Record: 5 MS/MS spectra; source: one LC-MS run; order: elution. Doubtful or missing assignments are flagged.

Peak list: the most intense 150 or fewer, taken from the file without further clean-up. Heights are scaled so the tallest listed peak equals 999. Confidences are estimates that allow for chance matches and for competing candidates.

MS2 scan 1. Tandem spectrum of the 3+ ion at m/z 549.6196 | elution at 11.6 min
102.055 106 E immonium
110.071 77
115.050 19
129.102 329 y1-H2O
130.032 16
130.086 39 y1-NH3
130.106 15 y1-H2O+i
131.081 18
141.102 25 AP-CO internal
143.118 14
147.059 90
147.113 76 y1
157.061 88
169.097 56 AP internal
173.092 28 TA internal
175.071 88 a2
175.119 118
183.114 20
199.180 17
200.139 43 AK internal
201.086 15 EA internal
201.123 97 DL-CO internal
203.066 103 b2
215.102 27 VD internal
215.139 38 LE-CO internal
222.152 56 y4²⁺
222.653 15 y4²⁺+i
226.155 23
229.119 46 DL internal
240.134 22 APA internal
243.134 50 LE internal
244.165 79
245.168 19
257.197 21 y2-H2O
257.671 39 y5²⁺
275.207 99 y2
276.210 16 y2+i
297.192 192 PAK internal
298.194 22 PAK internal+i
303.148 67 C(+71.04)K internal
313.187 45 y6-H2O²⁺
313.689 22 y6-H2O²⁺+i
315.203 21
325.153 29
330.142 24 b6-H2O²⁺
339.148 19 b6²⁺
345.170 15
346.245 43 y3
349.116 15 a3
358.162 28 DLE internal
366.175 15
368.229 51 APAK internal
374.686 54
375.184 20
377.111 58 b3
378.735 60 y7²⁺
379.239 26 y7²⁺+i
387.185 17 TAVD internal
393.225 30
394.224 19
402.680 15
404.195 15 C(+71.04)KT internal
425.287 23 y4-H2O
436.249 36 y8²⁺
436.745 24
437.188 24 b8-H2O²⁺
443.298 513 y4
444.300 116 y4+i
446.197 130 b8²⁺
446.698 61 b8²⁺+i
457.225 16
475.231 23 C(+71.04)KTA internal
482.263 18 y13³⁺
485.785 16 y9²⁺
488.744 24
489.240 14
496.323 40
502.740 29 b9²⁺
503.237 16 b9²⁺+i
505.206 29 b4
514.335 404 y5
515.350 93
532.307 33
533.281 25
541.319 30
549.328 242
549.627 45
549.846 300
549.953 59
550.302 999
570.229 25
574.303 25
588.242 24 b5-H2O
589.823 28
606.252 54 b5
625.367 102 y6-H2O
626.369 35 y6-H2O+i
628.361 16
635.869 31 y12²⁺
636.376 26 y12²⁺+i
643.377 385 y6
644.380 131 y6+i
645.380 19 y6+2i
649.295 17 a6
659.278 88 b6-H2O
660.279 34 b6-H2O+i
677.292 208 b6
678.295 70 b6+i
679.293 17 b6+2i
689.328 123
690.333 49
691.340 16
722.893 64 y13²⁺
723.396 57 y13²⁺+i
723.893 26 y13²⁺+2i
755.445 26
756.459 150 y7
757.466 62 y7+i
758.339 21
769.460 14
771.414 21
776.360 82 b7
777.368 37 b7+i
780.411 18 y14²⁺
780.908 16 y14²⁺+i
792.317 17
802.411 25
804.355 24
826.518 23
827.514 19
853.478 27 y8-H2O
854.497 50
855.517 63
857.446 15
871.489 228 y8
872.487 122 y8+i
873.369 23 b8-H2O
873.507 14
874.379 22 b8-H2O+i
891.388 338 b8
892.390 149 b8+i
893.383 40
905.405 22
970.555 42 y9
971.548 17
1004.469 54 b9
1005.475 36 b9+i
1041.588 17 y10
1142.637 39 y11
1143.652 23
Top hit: SDC(+71.04)KTAVDLEAPAKK
P(correct): 0.90
Mass error: +1.5 ppm

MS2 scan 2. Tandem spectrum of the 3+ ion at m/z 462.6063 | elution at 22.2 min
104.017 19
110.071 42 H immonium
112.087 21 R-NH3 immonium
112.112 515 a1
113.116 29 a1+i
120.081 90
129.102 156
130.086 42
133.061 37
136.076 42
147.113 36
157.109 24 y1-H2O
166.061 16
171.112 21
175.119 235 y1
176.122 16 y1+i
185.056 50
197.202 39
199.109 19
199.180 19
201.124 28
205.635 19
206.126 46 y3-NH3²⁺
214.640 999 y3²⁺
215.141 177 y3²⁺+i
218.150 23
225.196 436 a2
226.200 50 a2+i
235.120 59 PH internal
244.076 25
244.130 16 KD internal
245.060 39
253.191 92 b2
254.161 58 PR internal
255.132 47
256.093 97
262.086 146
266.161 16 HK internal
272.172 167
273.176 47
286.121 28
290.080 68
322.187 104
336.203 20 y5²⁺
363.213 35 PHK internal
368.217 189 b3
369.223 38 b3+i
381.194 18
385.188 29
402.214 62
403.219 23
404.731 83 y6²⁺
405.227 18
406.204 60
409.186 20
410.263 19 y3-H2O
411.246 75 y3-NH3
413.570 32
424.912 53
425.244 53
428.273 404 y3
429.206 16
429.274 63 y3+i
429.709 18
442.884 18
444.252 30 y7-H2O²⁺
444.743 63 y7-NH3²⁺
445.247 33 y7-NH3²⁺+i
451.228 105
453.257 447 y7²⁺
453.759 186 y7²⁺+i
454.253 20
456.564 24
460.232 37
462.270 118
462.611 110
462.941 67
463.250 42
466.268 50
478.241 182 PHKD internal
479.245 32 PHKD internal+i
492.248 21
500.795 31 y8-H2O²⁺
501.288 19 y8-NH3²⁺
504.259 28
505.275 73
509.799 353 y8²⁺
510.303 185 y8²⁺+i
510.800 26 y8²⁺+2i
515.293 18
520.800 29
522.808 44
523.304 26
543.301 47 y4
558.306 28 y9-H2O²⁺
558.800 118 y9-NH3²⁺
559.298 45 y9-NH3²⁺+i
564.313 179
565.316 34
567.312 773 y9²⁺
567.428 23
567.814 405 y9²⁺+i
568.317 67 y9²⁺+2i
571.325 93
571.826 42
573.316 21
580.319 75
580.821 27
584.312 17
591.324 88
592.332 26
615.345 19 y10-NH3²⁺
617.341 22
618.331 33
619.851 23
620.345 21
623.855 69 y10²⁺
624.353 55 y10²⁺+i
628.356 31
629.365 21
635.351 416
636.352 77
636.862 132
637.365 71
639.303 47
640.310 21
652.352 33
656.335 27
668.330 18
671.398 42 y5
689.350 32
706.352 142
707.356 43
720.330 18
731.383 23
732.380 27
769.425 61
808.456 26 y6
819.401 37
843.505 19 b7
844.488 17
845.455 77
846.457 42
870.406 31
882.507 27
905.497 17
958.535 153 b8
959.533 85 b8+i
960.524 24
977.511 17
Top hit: (+26.02)-ILDLPHKDPRR
P(correct): 0.80
Alternatives: something else, 0.20

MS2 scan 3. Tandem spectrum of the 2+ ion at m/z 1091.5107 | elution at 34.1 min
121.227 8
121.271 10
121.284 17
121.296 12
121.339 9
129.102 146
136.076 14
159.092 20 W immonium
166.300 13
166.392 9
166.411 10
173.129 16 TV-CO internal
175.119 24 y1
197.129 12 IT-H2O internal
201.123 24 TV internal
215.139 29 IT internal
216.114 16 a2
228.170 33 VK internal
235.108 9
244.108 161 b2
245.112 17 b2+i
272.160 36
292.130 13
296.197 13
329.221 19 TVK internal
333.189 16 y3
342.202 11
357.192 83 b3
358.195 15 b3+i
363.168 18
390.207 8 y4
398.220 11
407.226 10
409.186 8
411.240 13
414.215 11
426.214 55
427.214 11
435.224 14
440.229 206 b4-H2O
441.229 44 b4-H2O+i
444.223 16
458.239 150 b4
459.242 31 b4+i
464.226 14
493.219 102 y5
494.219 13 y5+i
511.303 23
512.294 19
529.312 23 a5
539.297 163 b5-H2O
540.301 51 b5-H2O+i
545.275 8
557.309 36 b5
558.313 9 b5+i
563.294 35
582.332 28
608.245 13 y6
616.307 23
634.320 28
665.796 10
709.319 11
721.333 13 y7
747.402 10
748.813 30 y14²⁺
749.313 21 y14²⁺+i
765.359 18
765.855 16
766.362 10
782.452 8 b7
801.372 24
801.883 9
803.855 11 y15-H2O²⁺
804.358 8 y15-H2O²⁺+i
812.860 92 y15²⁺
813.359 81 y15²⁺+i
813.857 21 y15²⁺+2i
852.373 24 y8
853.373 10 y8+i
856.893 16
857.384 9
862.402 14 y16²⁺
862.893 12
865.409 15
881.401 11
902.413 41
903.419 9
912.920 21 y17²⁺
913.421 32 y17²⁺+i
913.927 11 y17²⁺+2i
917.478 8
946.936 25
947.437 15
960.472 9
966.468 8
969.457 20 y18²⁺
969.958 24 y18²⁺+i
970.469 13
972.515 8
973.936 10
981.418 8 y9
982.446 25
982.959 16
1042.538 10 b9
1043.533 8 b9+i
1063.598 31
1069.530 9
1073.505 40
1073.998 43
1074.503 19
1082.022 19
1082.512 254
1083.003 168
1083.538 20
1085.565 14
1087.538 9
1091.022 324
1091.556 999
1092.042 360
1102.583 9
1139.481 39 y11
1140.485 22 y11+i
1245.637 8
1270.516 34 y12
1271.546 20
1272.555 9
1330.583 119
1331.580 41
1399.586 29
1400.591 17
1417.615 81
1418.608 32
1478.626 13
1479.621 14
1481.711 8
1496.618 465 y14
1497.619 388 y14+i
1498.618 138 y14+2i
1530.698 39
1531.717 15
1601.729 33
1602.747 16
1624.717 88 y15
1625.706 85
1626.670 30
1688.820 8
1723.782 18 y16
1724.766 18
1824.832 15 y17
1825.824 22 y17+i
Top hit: GWITVKPEMGTEMLDCGASR picked at isotope +1
P(correct): 0.99

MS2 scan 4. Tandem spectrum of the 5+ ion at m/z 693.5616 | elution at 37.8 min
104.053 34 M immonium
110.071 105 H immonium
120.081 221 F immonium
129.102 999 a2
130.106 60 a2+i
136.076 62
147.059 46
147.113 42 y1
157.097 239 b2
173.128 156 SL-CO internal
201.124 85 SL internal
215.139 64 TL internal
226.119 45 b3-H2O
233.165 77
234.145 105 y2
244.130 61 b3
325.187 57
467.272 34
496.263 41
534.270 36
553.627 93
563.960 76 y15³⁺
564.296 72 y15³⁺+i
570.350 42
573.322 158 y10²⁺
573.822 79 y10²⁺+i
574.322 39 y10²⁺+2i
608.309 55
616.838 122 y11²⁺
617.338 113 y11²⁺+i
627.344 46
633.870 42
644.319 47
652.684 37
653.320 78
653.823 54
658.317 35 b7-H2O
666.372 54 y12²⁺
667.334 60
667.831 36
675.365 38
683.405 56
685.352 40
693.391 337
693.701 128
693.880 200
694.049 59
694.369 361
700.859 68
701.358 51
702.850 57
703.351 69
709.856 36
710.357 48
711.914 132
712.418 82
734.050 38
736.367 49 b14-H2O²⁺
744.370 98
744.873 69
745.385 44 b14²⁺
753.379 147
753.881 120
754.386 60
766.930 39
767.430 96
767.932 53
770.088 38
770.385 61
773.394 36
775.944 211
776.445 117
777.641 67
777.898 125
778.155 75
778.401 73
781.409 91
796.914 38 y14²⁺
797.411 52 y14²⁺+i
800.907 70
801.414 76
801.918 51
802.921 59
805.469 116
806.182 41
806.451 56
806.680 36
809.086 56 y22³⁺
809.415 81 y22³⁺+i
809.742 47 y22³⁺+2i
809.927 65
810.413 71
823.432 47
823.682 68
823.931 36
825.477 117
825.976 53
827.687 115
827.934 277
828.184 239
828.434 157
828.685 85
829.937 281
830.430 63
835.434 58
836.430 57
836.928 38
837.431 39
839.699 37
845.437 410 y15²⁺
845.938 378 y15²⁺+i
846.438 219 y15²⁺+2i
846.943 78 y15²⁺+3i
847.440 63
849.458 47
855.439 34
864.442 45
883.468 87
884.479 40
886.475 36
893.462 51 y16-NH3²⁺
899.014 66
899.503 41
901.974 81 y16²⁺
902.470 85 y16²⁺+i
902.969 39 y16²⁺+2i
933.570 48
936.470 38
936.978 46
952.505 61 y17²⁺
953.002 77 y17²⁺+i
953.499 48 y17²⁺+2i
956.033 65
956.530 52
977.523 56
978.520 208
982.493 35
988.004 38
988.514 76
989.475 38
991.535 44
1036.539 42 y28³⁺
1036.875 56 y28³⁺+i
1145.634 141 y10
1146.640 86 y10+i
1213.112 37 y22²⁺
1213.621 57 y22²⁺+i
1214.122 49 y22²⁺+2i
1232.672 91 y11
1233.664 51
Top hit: GVSLFDGLHIPESHATLPSC(+71.04)VSPATIRIMESK
P(correct): 0.40
Alternatives: something else, 0.60

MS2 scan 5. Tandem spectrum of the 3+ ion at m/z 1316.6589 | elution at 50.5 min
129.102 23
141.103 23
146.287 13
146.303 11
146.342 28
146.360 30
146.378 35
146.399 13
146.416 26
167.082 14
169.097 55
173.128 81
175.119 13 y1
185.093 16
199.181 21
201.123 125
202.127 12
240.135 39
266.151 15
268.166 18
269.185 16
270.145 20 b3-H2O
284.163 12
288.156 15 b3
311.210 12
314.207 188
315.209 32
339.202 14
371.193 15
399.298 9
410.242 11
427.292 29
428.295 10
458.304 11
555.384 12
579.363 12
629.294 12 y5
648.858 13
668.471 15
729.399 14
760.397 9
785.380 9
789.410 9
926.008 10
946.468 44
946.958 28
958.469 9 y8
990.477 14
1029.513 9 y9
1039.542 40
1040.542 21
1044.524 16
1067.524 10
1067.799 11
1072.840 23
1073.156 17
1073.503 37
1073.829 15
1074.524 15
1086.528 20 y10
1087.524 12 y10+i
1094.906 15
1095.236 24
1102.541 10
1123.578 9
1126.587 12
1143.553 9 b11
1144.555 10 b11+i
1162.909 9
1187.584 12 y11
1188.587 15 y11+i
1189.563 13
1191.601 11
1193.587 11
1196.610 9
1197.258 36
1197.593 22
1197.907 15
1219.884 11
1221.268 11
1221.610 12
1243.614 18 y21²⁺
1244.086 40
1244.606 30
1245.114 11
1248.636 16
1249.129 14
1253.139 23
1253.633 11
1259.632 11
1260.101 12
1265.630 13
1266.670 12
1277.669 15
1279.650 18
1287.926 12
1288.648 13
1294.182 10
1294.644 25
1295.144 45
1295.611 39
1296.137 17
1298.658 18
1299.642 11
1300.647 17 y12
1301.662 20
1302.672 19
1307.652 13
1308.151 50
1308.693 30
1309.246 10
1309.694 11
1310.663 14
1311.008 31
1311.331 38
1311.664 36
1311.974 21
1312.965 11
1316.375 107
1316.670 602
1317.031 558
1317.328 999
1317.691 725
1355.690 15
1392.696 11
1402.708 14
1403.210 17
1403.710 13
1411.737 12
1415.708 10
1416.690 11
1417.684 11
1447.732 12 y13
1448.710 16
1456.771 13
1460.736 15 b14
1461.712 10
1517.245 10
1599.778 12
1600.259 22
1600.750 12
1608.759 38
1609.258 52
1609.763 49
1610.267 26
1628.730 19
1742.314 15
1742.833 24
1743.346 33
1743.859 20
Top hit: SSLAPDSKEEVGFLPENPYFYKFLTGAETVSFYGR picked at isotope +2
P(correct): 0.55
Alternatives: something else, 0.45

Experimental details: The analysed material came from Akkermansia muciniphila ATCC BAA-835. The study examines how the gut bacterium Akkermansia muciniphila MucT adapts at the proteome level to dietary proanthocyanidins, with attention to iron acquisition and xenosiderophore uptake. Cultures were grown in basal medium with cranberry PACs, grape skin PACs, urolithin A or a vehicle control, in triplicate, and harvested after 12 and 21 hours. Sample details: strain: MucT (ATCC BAA-835); material: cells; medium: basal medium; treatment: vehicle control; time: 21 h. The proteins were cleaved with trypsin. How were the spectra acquired? On Orbitrap Exploris 480, using HCD.